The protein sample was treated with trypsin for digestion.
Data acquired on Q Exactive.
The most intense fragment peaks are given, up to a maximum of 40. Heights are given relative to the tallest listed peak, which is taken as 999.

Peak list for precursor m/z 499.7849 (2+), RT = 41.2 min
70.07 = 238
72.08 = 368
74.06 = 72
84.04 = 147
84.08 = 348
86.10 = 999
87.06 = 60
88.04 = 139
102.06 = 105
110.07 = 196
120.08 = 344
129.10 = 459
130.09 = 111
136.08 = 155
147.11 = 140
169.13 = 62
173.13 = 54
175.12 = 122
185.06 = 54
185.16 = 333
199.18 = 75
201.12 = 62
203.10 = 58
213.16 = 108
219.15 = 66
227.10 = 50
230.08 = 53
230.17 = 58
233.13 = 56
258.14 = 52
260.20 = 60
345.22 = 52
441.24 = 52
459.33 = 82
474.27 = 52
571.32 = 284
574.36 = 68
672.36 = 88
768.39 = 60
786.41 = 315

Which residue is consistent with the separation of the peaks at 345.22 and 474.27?
With a residue mass of 129.04, glutamate (E) matches the gap of 129.05.

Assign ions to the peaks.
175.12 y1 +R, 345.22 y3 +VA, 474.27 y4 +E, 571.32 y5 +P, 672.36 y6 +T, 786.41 y7 +N, 213.16 b2 +VL, 768.39 y7-18, 185.16 a2, 227.10 internal PE, 70.07 imm(P), 72.08 imm(V), 74.06 imm(T), 84.04 imm(E-18), 86.10 imm(L/I), 87.06 imm(N), 102.06 imm(E)

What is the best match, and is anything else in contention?
VLNTPEVAR [99%]

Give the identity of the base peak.
m/z 86.10 corresponds to imm(L/I), i.e. the immonium ion of leucine or isoleucine.

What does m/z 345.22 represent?
m/z: 345.22 | Ion: y3 | Description: the last 3 residues (VAR), charge 1+

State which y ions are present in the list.
y1, y3, y4, y5, y6 and y7.

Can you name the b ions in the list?
b2.